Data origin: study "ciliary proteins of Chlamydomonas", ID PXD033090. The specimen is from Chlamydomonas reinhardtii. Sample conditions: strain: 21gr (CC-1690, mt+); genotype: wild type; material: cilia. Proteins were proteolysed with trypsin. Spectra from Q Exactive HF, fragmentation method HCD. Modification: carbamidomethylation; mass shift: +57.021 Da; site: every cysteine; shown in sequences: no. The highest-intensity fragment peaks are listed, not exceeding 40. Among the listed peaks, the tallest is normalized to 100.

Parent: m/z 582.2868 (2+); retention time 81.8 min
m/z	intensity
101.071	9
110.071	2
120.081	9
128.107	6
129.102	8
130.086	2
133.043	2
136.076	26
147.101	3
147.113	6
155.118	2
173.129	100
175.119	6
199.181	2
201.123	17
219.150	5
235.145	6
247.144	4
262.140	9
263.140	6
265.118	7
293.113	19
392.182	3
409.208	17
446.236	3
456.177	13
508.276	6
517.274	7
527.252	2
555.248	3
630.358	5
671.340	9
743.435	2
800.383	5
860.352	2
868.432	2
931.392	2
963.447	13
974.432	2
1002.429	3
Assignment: TVYEYVFDK, probability 0.99
Modified residues: none
Formula: C56H78N10O17
Monoisotopic mass: 1162.5546 Da
Error: +3.8 ppm
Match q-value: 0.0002
Neutral mass: 1162.559 Da
Residues whose order the peaks leave open: T1-V2
What each peak is:
m/z 120.08: imm. F
m/z 129.10: y1-H2O
m/z 130.09: y1-NH3
m/z 136.08: imm. Y
m/z 147.11: y1
m/z 173.13: a2
m/z 201.12: b2
m/z 219.15: internal VF-CO
m/z 235.15: internal VY-CO
m/z 247.14: internal VF
m/z 262.14: y2
m/z 263.14: internal VY
m/z 265.12: internal YE-CO
m/z 293.11: internal YE
m/z 392.18: y3-NH3
m/z 409.21: y3
m/z 456.18: internal YEY
m/z 508.28: y4
m/z 555.25: internal VYEY
m/z 671.34: y5
m/z 800.38: y6
m/z 963.45: y7